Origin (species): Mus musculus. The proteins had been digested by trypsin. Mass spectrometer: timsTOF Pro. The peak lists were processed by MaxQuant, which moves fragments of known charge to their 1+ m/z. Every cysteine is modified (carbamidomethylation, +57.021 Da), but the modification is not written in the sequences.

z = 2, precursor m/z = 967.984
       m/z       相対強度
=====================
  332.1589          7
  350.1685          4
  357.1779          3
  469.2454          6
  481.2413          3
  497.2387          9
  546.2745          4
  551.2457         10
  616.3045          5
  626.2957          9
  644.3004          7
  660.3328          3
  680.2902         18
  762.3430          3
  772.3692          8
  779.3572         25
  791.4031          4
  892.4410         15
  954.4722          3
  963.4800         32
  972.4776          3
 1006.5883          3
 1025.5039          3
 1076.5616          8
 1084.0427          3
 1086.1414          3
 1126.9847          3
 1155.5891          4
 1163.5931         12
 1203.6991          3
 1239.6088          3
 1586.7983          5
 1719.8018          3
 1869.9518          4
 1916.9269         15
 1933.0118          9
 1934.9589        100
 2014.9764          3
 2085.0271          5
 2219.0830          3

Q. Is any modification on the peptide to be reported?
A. Yes, it bears oxidation on M15.

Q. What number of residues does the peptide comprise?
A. 16 residues in total.

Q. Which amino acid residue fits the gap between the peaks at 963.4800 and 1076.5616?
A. Subtraction gives 113.0816, which matches the residue mass of leucine or isoleucine (L/I) (113.0841).

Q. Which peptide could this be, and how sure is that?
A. YSVFFQSLAIVEQEM(ox)K (confident, 99%)

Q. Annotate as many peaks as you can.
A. 1934.9589 -> parent+; 963.4800 -> y8+; 779.3572 -> y6+; 680.2902 -> y5+; 892.4410 -> y7+; 1163.5931 -> y10+; 551.2457 -> y4+; 497.2387 -> b4+; 626.2957 -> b5-H2O+; 1076.5616 -> y9+; 772.3692 -> b6+; 332.1589 -> b3-H2O+; 644.3004 -> b5+; 469.2454 -> a4+; 350.1685 -> b3+; 1025.5039 -> b9-H2O+; 972.4776 -> b8+; 357.1779 -> internal VEQ; 954.4722 -> b8-H2O+; 481.2413 -> internal SVFF

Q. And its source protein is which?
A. 26S proteasome non-ATPase regulatory subunit 6 (Psmd6, Q99JI4), residues 268 to 283.